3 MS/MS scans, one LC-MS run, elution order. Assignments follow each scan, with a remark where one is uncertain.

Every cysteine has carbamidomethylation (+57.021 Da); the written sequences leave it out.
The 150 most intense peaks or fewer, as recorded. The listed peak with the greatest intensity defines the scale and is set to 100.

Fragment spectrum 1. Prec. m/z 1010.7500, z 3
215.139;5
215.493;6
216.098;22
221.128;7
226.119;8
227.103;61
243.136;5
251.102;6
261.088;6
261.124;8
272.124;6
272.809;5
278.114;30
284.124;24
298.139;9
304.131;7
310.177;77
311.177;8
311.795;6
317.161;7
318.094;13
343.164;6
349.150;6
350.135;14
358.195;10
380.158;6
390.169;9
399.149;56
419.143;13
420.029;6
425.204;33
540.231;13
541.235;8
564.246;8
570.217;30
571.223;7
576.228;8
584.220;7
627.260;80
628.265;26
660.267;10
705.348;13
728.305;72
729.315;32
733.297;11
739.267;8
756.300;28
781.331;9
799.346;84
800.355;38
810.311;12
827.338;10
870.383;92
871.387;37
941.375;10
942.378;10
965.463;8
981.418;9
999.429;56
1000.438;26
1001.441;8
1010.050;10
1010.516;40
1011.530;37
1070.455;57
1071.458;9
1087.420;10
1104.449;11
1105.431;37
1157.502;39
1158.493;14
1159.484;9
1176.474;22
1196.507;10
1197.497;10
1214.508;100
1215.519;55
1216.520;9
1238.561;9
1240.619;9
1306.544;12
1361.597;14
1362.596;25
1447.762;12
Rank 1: ADYPEGDGNWANYNTFGSAEAATSDDYK with an M+1 precursor (confidence 75%); else ADYPEGDGNWANYN(+0.98)TFGSAEAATSDDYK (confidence 5%); else ADYPEGDGNWAN(+0.98)YNTFGSAEAATSDDYK (confidence 5%)
Annotated peaks (top candidate): y2+ +YK at 310.18, y3+ +D at 425.20, y4+ +D at 540.23, y5+ +S at 627.26, y6+ +T at 728.31, y7+ +A at 799.35, y8+ +A at 870.38, y9+ +E at 999.43, y10+ +A at 1070.46, y11+ +S at 1157.50, y12+ +G at 1214.51, y13+ +F at 1361.60, b3+ +ADY at 350.14, b5+ +PE at 576.23, b10+ at 1105.43, b11+ +A at 1176.47, y7-H2O+ at 781.33, y9-H2O+ at 981.42, y12-H2O+ at 1196.51, y20-NH3++ at 1104.45, b10-H2O+ at 1087.42, internal NT at 216.10, internal PE at 227.10, internal YP at 261.12, internal AEA at 272.12, internal NY at 278.11, internal PEG at 284.12, internal SDD at 318.09, internal AEAA at 343.16, internal ANY at 349.15, internal YPE at 390.17, internal PEGD at 399.15, internal TSDD at 419.14, internal PEGDGN at 570.22, y2+ isotope at 311.18, y4+ isotope at 541.24, internal PEGDGN isotope at 571.22, y5+ isotope at 628.27, y7+ isotope at 800.36, y8+ isotope at 871.39, y9+ isotope at 1000.44, y9+ 2nd isotope at 1001.44, y10+ isotope at 1071.46, y12+ isotope at 1215.52, y12+ 2nd isotope at 1216.52, y13+ isotope at 1362.60

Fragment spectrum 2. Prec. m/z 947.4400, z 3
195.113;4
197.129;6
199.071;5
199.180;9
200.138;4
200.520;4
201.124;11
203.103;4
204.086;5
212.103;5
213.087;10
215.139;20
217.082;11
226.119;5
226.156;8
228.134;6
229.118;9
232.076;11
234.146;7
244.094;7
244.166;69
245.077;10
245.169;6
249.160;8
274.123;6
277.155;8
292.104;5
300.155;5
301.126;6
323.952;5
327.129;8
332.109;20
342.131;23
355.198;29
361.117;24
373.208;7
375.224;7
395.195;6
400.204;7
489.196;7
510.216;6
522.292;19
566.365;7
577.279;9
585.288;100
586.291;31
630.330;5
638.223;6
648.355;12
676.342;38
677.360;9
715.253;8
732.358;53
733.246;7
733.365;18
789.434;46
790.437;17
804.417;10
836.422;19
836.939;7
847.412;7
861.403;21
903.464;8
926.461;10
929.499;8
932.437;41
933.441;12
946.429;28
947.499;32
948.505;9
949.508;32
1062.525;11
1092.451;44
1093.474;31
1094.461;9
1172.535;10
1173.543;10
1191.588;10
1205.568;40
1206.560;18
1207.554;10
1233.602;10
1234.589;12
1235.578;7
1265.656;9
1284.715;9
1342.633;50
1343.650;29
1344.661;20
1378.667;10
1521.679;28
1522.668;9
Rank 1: LYYHVLGTDQSEDILCAEFPDEPK with an M+1 precursor (confidence 75%); else LYYHVLGTDQ(+0.98)SEDILCAEFPDEPK (confidence 15%)
The extra dalton could be deamidation or an isotope peak.
Annotated peaks (top candidate): y2+ +PK at 244.17, y3+ +E at 373.21, y5+ +PD at 585.29, y6+ +F at 732.36, y7+ +E at 861.40, y8+ +A at 932.44, y9+ +C at 1092.45, y10+ +L at 1205.57, b2+ +LY at 277.16, b4+ +YH at 577.28, b5+ +V at 676.34, b6+ +L at 789.43, b9+ +GTD at 1062.53, b13+ at 1521.68, y2-H2O+ at 226.16, y3-H2O+ at 355.20, b8-H2O+ at 929.50, a2+ at 249.16, a5+ at 648.36, internal TD-H2O at 199.07, internal DI-CO at 201.12, internal PD at 213.09, internal TD at 217.08, internal DI at 229.12, internal CA at 232.08, internal DQ at 244.09, internal ED at 245.08, internal LC at 274.12, internal SED at 332.11, internal PDE at 342.13, internal CAE at 361.12, internal EFPD at 489.20, y2+ isotope at 245.17, y5+ isotope at 586.29, y6+ isotope at 733.37, b6+ isotope at 790.44, y8+ isotope at 933.44

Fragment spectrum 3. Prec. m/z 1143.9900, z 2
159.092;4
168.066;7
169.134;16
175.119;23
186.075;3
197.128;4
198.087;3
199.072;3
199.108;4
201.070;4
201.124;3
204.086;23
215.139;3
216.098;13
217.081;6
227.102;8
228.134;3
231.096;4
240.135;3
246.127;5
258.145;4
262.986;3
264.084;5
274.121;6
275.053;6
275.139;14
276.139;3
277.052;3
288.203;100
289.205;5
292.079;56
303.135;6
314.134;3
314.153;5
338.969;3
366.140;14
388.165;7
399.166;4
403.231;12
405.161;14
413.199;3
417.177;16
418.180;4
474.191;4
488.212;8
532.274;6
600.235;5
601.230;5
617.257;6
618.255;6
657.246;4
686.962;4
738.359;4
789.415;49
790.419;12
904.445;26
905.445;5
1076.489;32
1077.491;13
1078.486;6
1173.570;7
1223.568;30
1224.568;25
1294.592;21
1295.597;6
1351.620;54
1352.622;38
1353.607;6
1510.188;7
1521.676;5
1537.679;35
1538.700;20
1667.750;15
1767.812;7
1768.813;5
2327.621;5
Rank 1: MCIN(+0.98)TEWGAFGDDGSLEDIR (confidence 80%); else MCINTEWGAFGDDGSLEDIR with an M+1 precursor (confidence 15%)
The extra dalton could be deamidation or an isotope peak.
Annotated peaks (top candidate): y1+ +R at 175.12, y2+ +I at 288.20, y3+ +D at 403.23, y4+ +E at 532.27, y7+ +GSL at 789.42, y8+ +D at 904.45, y10+ +GD at 1076.49, y11+ +F at 1223.57, y12+ +A at 1294.59, y13+ +G at 1351.62, y14+ +W at 1537.68, y16+ +TE at 1767.81, b2+ +MC at 292.08, b3+ +I at 405.16, a2+ at 264.08, internal N(+0.98)T-H2O at 199.07, internal SL at 201.12, internal N(+0.98)T at 217.08, internal TE at 231.10, internal GSL-H2O at 240.14, internal CI-CO at 246.13, internal GSL at 258.15, internal CI at 274.12, internal TEW-H2O at 399.17, internal TEW at 417.18, Imm-W at 159.09, y2+ isotope at 289.21, internal TEW isotope at 418.18, y7+ isotope at 790.42, y8+ isotope at 905.45, y10+ isotope at 1077.49, y10+ 2nd isotope at 1078.49, y11+ isotope at 1224.57, y12+ isotope at 1295.60, y13+ isotope at 1352.62, y16+ isotope at 1768.81

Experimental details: The analysed material came from Homo sapiens. Sample details: material: colon mucosa biopsy (sigmoid); clinical group: ulcerative colitis (non-inflamed tissue); method: nanoLC C18, Q Exactive Plus, positive DDA, label-free. Digestion enzyme: trypsin. Precursor fragmentation: HCD.